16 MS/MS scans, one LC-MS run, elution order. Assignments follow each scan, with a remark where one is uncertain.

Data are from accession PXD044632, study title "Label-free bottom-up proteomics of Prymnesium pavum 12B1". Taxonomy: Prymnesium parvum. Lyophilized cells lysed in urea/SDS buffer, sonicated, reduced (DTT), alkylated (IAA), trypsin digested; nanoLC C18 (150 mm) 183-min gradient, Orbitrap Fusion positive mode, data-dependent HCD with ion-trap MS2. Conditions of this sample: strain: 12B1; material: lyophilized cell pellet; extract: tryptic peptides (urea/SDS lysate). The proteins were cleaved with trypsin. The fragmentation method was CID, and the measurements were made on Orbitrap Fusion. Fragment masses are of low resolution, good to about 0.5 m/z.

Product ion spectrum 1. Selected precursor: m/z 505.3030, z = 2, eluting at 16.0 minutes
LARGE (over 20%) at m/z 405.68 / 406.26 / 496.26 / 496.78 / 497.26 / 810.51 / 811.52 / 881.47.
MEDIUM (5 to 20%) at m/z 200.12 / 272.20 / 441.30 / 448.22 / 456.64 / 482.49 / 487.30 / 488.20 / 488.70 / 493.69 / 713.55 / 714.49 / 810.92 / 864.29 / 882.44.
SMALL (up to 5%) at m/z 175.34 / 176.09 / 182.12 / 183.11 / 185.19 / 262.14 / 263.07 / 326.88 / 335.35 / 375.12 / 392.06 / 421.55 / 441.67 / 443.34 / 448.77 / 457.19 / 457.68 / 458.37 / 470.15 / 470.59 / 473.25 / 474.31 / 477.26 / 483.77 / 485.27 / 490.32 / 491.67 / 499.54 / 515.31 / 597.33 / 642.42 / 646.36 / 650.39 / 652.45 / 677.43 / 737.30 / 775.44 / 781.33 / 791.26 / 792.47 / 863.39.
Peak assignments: y3 at 335.35; y4 at 406.26; y7 at 713.55; y8 at 810.51; y8²⁺ at 405.68; y9 at 881.47; y9²⁺ at 441.30; b2 at 200.12; y5-H2O at 485.27; y8-H2O at 792.47; b2-H2O at 182.12; b2-NH3 at 183.11; b5-NH3 at 490.32; precursor-H2O²⁺ at 496.78; y7+i at 714.49; y9+i at 882.44
Likeliest peptide: KAPPLPASTK [99%]
Molecular formula: C46H80N12O13

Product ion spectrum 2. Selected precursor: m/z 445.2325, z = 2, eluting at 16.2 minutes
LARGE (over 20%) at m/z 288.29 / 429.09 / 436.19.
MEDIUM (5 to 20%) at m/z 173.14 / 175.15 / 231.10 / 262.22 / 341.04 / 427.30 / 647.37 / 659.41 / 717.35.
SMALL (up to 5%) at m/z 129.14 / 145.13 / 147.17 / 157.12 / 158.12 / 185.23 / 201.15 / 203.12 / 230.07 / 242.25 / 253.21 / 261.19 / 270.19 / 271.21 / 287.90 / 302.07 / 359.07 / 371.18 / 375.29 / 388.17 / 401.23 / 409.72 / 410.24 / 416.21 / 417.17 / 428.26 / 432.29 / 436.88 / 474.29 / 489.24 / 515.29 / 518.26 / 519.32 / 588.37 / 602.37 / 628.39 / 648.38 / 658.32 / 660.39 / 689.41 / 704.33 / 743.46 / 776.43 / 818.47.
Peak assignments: y2 at 262.22; y3 at 375.29; y5 at 602.37; y6 at 717.35; y7²⁺ at 409.72; b2 at 173.14; b3 at 288.29; b5 at 515.29; b6 at 628.39; b7 at 743.46; precursor-H2O²⁺ at 436.19
Likeliest peptide: ATDQVIDK [99%]
Molecular formula: C37H64N10O15

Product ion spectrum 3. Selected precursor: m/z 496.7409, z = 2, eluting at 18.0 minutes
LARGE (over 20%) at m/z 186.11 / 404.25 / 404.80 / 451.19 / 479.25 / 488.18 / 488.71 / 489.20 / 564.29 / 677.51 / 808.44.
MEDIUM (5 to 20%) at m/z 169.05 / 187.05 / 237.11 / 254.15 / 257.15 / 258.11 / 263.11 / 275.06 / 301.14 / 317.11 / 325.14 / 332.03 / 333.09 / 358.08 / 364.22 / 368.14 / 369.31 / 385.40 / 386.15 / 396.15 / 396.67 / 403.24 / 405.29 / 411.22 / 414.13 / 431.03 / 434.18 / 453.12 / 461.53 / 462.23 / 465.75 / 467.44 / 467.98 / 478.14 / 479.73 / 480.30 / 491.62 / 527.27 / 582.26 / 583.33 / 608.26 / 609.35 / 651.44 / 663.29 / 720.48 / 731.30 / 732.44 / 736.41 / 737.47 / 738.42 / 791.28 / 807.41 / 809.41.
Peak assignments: y3 at 333.09; y4 at 404.25; y6 at 608.26; y7 at 736.41; y8 at 807.41; b2 at 186.11; b3 at 257.15; b4 at 385.40; y4-H2O at 386.15; b2-NH3 at 169.05; b4-NH3 at 368.14; y9²⁺ or y5 at 461.53; precursor-H2O²⁺ at 488.18; precursor-NH3²⁺ at 488.71
Likeliest peptide: ANAQFGAGEK [99%]
Molecular formula: C42H65N13O15

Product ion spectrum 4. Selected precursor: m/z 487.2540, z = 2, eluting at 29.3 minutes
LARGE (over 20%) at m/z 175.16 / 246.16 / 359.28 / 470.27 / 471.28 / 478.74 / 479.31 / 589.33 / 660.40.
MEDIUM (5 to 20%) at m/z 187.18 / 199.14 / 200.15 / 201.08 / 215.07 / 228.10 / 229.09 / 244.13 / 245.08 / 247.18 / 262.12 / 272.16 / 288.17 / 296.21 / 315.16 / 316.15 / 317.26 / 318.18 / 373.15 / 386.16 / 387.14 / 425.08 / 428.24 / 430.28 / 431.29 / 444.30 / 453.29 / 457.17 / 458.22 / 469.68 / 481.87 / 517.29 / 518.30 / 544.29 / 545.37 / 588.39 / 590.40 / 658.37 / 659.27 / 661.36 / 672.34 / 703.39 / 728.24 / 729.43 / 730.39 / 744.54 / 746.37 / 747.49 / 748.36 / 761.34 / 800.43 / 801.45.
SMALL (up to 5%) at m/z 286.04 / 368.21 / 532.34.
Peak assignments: y1 at 175.16; y2 at 246.16; y3 at 317.26; y4 at 430.28; y5 at 517.29; y6 at 588.39; y7 at 659.27; y9 at 801.45; b3 at 244.13; b4 at 315.16; b5 at 386.16; b6 at 457.17; b7 at 544.29; b9 at 728.24; y2-H2O at 228.10; y2-NH3 at 229.09; b5-H2O at 368.21; precursor-H2O²⁺ at 478.74
Likeliest peptide: GDAAAASLAAR [99%]
Molecular formula: C39H68N14O15

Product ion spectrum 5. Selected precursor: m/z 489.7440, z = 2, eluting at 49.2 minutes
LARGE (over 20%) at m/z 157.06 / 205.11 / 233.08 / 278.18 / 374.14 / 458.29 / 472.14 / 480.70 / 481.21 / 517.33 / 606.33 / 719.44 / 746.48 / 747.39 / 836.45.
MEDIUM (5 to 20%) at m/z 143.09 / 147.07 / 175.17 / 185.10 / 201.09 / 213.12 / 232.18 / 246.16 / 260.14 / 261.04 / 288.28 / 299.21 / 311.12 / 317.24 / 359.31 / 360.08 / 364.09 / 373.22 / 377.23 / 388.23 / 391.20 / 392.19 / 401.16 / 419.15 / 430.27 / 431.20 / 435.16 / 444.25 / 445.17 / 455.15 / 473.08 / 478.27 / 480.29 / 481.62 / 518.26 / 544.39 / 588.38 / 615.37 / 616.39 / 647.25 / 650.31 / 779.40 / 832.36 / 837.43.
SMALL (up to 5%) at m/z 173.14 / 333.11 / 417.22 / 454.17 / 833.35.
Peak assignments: y1 at 175.17; y2 at 246.16; y3 at 359.31; y4 at 430.27; y5 at 544.39; y6 at 615.37; y7 at 746.48; y7²⁺ at 374.14; b2 at 233.08; b3 at 364.09; b4 at 435.16; y1-H2O at 157.06; b4-H2O at 417.22; a2 at 205.11; precursor-H2O²⁺ at 481.21
Likeliest peptide: TMMANALAR [99%]
Molecular formula: C39H71N13O12S2

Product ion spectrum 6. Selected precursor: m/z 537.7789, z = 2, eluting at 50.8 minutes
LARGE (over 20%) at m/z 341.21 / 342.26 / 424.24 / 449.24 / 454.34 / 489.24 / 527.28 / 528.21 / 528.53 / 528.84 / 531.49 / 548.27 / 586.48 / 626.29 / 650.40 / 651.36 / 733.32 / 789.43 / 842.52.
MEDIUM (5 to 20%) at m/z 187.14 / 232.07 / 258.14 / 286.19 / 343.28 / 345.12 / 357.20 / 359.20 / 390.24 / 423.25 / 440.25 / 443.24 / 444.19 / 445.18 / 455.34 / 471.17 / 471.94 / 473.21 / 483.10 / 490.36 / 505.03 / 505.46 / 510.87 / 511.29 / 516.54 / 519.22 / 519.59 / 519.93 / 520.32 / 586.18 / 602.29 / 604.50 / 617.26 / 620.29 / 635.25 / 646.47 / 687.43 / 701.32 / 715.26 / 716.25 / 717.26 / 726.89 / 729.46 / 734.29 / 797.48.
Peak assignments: y4 at 440.25; y5 at 527.28; y6 at 626.29; y7 at 789.43; b3 at 286.19; b4 at 449.24; b5 at 548.27; b6 at 635.25; y4-NH3 at 423.25; b6-H2O at 617.26; a3 at 258.14; a5 at 520.32; precursor-H2O²⁺ at 528.84
Likeliest peptide: DGIYVSPAPR [99%]
Molecular formula: C48H75N13O15

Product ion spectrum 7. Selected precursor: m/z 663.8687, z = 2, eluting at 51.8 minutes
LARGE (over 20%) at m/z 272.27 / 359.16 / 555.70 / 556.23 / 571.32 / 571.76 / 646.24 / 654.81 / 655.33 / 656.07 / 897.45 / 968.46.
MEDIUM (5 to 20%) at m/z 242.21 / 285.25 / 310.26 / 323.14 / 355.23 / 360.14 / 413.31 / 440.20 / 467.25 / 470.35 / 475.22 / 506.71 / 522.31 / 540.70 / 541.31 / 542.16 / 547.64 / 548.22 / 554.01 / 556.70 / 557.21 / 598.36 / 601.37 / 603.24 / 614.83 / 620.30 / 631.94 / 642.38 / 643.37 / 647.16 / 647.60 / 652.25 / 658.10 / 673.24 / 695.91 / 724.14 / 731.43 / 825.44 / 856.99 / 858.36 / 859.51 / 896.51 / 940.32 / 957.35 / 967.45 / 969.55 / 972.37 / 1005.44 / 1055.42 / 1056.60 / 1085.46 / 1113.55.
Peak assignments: y3 at 359.16; y8 at 858.36; y9 at 957.35; y11 at 1085.46; b2 at 242.21; b6 at 598.36; b9 at 897.45; b10 at 968.46; y4-NH3 at 413.31; precursor-H2O²⁺ at 655.33; b10+i at 969.55
Likeliest peptide: LKGAVEDPSAALR [80%]; else LQLLQQQEAQK [10%]
The evidence is split between these peptides.

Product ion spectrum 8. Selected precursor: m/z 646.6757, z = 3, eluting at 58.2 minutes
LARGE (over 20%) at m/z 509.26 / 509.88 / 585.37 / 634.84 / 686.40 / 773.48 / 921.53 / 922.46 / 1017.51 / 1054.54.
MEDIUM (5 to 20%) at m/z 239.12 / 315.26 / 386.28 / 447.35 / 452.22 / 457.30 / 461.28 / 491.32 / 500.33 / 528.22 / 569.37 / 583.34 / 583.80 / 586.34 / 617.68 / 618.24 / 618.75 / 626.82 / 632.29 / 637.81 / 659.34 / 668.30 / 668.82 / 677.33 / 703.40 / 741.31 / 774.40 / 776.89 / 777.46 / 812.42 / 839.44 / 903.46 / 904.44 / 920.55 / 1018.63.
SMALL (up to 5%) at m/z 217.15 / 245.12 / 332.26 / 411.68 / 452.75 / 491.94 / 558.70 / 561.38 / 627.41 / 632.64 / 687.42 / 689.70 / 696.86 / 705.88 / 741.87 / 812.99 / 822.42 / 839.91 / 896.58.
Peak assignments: y3 at 315.26; y4 at 386.28; y5 at 457.30; y7 at 585.37; y8 at 686.40; y9 at 773.48; y10 at 920.55; y11 at 1017.51; y11²⁺ at 509.26; y17²⁺ at 839.44; b7 at 822.42; b8 at 921.53; b10²⁺ at 583.34; b11²⁺ at 626.82; b12²⁺ at 677.33; b14²⁺ at 741.31; b15²⁺ at 776.89; b16²⁺ at 812.42; b18²⁺ at 896.58; y11-H2O²⁺ at 500.33; b12-H2O²⁺ or y8-H2O at 668.30; y10-NH3 or b8-H2O at 903.46; y7+i at 586.34; y8+i at 687.42; y9+i at 774.40; b8+i at 922.46
Likeliest peptide: IFLHHSSVPFSTGAAAPAK [99%]
Molecular formula: C90H136N24O24

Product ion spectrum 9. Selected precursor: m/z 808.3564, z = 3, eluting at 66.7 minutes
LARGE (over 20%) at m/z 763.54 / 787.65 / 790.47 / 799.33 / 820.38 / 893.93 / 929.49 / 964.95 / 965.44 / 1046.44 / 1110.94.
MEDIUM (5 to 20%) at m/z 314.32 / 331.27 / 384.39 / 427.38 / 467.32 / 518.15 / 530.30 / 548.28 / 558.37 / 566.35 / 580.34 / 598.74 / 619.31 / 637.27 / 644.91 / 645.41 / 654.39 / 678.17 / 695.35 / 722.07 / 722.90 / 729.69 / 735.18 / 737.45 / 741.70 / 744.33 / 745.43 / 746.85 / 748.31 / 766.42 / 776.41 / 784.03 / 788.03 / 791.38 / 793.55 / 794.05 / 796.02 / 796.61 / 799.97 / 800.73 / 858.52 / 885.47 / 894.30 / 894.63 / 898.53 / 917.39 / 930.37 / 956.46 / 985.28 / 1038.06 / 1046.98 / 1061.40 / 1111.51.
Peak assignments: y5 at 654.39; y7 at 796.61; y8²⁺ at 427.38; y11²⁺ at 598.74; y14²⁺ at 763.54; y15²⁺ at 820.38; y16²⁺ at 893.93; y17²⁺ at 929.49; y18²⁺ at 964.95; y19²⁺ at 1046.44; y20²⁺ at 1110.94; b5 at 566.35; b6 at 637.27; b8 at 898.53; b5-H2O at 548.28; b6-H2O at 619.31; b7-H2O at 766.42
Likeliest peptide: TTEYAAFNSNQDIDGAAPNHMR [99%]
Molecular formula: C101H151N31O37S

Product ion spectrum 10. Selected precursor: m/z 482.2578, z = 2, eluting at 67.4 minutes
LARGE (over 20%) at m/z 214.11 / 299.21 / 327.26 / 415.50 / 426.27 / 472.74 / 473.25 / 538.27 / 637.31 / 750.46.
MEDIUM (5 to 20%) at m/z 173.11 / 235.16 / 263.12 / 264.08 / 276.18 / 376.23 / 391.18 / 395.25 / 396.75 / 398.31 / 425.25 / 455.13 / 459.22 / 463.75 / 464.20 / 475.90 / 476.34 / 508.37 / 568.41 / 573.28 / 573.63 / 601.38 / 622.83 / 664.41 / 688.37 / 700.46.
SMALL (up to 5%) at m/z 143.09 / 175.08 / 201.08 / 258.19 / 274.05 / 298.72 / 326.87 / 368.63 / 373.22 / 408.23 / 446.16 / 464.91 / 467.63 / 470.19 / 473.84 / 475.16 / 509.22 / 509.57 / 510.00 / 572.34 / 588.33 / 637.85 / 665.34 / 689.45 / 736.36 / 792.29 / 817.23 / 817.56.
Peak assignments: y2 at 276.18; y3 at 391.18; y4 at 538.27; y5 at 637.31; y6 at 750.46; y7²⁺ at 425.25; b3 at 214.11; b4 at 327.26; b5 at 426.27; b6 at 573.28; b7 at 688.37; y2-H2O at 258.19; y3-H2O at 373.22; b5-H2O at 408.23; a4 at 299.21; a5 at 398.31; precursor-H2O²⁺ at 473.25; b7+i at 689.45
Likeliest peptide: GGVLVFDEK [99%]
Molecular formula: C44H70N10O14

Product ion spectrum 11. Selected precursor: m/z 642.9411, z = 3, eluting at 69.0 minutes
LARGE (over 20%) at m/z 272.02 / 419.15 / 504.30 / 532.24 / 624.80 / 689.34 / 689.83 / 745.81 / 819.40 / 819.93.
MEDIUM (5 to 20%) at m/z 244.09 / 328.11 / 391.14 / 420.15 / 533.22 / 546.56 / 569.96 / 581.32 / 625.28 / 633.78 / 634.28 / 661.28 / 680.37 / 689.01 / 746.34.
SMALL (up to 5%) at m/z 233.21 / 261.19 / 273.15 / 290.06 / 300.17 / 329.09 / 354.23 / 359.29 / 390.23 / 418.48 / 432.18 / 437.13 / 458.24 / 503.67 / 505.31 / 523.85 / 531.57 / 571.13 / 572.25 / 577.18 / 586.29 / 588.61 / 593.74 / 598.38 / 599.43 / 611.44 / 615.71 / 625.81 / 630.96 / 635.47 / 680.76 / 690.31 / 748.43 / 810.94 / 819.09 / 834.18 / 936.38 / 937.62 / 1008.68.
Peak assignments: y9²⁺ at 523.85; y10²⁺ at 581.32; y11²⁺ at 624.80; y12²⁺ at 689.34; y13²⁺ at 745.81; y14²⁺ at 819.40; y14³⁺ at 546.56; b2 at 290.06; b3 at 437.13; y2-H2O at 244.09; y12-H2O²⁺ at 680.37; b2-H2O at 272.02; b3-H2O at 419.15; b4-H2O at 532.24; b5-H2O at 661.28; b3-H2O+i at 420.15; b4-H2O+i at 533.22
Likeliest peptide: EC(cam)FIESDMAEEARPDK [99%]
Molecular formula: C79H123N21O31S2

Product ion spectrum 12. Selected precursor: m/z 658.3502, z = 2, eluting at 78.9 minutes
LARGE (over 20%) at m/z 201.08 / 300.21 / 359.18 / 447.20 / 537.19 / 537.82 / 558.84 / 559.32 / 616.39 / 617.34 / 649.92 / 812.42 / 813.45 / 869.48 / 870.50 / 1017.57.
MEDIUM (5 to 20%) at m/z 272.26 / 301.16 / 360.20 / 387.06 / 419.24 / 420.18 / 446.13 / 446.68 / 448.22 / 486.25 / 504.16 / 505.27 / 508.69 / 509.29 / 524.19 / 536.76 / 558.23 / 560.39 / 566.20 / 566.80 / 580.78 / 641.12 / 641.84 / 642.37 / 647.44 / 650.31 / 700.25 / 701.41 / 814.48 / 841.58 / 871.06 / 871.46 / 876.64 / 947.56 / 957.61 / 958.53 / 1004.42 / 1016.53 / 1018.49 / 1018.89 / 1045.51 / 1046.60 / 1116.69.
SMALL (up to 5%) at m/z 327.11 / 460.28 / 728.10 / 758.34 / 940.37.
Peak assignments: y2 at 272.26; y3 at 359.18; y4 at 446.13; y5 at 559.32; y6 at 616.39; y8 at 812.42; y9 at 869.48; y10 at 1016.53; y10²⁺ at 508.69; y11²⁺ at 558.23; b2 at 201.08; b3 at 300.21; b4 at 447.20; b5 at 504.16; b7 at 700.25; b9 at 870.50; b10 at 957.61; b5-H2O at 486.25; a4 at 419.24; y5+i at 560.39
Likeliest peptide: AEVFGPVGLSSPR [99%]
Molecular formula: C59H94N16O18

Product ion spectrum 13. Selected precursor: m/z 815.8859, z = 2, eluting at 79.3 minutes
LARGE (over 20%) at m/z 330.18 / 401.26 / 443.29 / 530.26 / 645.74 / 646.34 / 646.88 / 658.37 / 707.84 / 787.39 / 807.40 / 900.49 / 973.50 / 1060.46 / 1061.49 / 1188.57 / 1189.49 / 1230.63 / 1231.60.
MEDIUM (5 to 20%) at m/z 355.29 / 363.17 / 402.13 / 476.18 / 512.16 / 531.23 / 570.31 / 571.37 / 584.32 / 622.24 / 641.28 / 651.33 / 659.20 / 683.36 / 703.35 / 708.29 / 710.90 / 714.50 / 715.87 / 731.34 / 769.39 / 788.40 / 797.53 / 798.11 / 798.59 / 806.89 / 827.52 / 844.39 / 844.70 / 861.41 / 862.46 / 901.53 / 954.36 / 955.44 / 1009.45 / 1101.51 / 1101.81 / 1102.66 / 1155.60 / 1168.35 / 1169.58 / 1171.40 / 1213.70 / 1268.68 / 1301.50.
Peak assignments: y3 at 401.26; y4 at 530.26; y5 at 658.37; y6 at 787.39; y7 at 900.49; y8 at 1060.46; y9 at 1188.57; y10²⁺ at 651.33; y11²⁺ at 707.84; b3 at 330.18; b4 at 443.29; b5 at 571.37; b6 at 731.34; b7 at 844.39; b8 at 973.50; b9 at 1101.51; b10 at 1230.63; y5-NH3 at 641.28; y6-H2O at 769.39; b7-NH3 at 827.52; b8-H2O at 955.44; b10-NH3 at 1213.70; a6 at 703.35; precursor-H2O²⁺ at 806.89; y3+i at 402.13; y4+i at 531.23; y5+i at 659.20; y6+i at 788.40; y7+i at 901.53; y8+i at 1061.49; y9+i at 1189.49; b10+i at 1231.60
Likeliest peptide: SELLQC(cam)IEQEPER [99%]
Molecular formula: C67H111N19O26S

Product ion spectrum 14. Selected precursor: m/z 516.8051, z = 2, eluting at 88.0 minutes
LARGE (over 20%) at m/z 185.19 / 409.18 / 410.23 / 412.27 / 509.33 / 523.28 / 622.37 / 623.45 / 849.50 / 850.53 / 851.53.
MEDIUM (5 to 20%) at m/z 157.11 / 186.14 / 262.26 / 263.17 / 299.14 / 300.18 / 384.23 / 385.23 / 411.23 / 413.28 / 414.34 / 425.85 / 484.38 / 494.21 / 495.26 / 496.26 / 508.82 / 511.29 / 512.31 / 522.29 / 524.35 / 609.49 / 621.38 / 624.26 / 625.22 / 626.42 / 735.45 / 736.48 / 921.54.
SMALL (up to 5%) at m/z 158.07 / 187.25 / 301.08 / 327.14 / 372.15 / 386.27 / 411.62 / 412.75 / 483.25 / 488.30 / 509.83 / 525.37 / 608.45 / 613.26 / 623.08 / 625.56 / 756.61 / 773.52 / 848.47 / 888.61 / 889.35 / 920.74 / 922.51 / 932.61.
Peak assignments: y3 at 409.18; y4 at 522.29; y5 at 621.38; y7 at 848.47; b2 at 185.19; b3 at 299.14; b4 at 412.27; b5 at 511.29; a2 at 157.11; a4 at 384.23
Likeliest peptide: LANLVLFDK [99%]
Molecular formula: C49H81N11O13

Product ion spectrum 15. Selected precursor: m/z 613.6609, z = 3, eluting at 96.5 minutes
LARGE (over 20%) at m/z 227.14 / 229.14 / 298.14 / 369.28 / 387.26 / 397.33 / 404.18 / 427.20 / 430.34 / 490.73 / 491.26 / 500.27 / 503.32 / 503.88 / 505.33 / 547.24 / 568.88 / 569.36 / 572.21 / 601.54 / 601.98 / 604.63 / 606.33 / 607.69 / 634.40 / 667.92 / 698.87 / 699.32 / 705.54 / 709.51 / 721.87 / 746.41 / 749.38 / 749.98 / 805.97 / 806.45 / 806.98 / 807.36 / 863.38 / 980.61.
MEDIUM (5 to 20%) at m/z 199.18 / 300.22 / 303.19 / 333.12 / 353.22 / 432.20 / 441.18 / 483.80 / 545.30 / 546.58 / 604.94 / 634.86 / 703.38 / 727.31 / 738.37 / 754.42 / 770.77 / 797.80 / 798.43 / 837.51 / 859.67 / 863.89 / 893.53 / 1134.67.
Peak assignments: y4 at 430.34; y9²⁺ at 427.20; y10²⁺ at 483.80; y12²⁺ at 568.88; y13²⁺ at 634.40; y14²⁺ at 698.87; y15²⁺ at 749.38; y15³⁺ at 500.27; y16²⁺ at 805.97; y17²⁺ at 863.38; b2 at 229.14; b5 at 572.21; b6 at 703.38; b12²⁺ at 601.54; b14²⁺ at 705.54; precursor-H2O³⁺ at 607.69
Likeliest peptide: IDLTEMGLLGTGAHGVVR [99%]
Molecular formula: C79H135N23O25S

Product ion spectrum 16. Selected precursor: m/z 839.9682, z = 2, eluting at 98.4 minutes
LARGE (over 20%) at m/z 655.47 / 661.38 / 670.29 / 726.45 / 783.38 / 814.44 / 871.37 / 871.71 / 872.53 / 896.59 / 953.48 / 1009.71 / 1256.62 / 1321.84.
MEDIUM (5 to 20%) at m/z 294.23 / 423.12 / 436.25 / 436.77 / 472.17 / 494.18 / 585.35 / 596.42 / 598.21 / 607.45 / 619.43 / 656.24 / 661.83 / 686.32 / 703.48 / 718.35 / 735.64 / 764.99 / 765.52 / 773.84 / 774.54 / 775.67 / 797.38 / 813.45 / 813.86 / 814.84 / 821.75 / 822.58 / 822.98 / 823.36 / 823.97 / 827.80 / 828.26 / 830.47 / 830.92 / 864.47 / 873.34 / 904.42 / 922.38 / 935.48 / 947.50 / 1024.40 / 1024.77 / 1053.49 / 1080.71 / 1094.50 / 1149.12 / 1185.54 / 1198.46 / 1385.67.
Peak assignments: y7 at 655.47; y8 at 726.45; y10 at 896.59; y11 at 1009.71; y12 at 1080.71; y15 at 1321.84; y15²⁺ at 661.38; b7 at 670.29; b8 at 783.38; b10 at 953.48; b11 at 1024.40; b8-H2O at 765.52; b10-H2O at 935.48; precursor-H2O²⁺ at 830.92
Likeliest peptide: DLEPSGALGIAPALGVAK [90%]
Molecular formula: C75H127N19O24